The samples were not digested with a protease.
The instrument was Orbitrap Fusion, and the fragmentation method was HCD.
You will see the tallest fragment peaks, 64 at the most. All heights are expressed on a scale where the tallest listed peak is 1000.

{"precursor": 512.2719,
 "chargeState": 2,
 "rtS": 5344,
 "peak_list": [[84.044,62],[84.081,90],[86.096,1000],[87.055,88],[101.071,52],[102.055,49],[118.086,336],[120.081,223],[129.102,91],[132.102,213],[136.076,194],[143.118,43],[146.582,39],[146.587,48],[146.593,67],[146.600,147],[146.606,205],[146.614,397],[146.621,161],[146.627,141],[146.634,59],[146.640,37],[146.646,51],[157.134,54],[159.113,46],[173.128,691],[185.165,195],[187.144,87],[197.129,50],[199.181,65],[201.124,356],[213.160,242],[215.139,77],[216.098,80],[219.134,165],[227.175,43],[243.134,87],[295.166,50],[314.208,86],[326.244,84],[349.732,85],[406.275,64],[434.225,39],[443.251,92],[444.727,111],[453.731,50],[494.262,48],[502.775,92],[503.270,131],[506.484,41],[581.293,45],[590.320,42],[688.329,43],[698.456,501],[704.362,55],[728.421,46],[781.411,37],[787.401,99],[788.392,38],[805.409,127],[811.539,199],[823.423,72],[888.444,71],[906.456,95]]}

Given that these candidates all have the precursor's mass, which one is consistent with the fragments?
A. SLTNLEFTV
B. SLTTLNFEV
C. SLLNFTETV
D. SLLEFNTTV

D, sequence SLLEFNTTV.

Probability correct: 99%
Ion assignments: [(118.086, "y1"), (219.134, "y2"), (434.225, "y4"), (581.293, "y5"), (823.423, "y7"), (201.124, "b2"), (314.208, "b3"), (443.251, "b4"), (590.320, "b5"), (704.362, "b6"), (805.409, "b7"), (906.456, "b8"), (787.401, "b7-18"), (888.444, "b8-18"), (173.128, "a2"), (503.270, "precursor-18^2+"), (199.181, "int LL-28"), (215.139, "int LE-28"), (216.098, "int NT"), (227.175, "int LL"), (243.134, "int LE"), (84.044, "Imm-E-18"), (86.096, "Imm-L/I"), (87.055, "Imm-N"), (102.055, "Imm-E"), (120.081, "Imm-F")]